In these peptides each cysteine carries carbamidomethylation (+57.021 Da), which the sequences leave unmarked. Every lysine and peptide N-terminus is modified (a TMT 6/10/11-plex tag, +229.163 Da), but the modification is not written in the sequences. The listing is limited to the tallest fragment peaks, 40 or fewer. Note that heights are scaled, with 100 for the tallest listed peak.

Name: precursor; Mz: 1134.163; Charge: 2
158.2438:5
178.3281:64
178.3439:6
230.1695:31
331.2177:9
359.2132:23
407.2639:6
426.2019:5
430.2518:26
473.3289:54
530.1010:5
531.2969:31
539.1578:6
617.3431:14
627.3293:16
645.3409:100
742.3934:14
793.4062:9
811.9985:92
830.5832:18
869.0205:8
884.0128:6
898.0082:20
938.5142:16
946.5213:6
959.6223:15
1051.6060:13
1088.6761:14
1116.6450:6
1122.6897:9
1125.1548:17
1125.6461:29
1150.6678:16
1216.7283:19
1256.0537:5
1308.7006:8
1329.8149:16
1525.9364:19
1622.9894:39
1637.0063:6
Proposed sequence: EATNPPVIQEEKPK (high, 99%)
Share of listed intensity explained: 81%
Bond coverage: 11 of 13
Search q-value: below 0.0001
Taxon: Homo sapiens
Order not fixed by the main ion series: P6-V7, P13-K14
Annotated peaks: {"473.3289": "y2", "830.5832": "y3", "959.6223": "y4", "1088.6761": "y5", "1216.7283": "y6", "1329.8149": "y7", "1525.9364": "y9", "1622.9894": "y10", "811.9985": "y10++", "869.0205": "y11++", "359.2132": "b1", "430.2518": "b2", "531.2969": "b3", "645.3409": "b4", "742.3934": "b5", "938.5142": "b7", "1051.6060": "b8", "1308.7006": "b10", "898.0082": "b12++", "627.3293": "b4-H2O", "331.2177": "a1", "617.3431": "a4", "1125.1548": "precursor-H2O++", "1125.6461": "precursor-NH3++", "407.2639": "int PPVI", "230.1695": "whole tag"}

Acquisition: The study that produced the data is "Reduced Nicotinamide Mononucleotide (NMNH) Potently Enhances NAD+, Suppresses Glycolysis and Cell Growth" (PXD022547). The biological material was derived from Homo sapiens. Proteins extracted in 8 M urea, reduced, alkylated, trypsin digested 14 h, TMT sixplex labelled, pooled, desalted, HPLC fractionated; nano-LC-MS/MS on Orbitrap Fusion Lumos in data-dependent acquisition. Recorded for this sample: material: cultured cells. The protease here was trypsin. The mass spectrometer used was Orbitrap Fusion Lumos, with HCD as the fragmentation method.